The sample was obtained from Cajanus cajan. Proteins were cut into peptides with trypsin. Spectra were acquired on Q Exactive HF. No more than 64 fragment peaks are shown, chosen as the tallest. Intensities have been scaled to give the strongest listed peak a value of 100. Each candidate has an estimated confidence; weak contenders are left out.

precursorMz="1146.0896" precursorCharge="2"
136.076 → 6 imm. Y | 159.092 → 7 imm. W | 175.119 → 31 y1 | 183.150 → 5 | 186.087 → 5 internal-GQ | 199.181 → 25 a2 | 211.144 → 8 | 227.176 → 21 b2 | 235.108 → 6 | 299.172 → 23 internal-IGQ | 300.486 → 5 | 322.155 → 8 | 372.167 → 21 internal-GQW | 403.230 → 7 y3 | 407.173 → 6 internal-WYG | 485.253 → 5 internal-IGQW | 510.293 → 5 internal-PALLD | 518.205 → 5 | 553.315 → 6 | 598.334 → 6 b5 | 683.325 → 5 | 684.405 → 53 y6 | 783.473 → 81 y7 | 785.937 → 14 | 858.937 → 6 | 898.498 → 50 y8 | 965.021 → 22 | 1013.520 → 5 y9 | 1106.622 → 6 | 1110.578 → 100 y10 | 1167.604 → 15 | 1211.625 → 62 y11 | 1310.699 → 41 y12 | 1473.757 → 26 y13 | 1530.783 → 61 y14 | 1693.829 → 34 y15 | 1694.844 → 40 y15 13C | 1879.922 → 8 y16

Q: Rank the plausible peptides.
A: {"IIGQWYGYVTPDDVPALLDR": "confident, 99%"}

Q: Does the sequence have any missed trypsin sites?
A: It has none.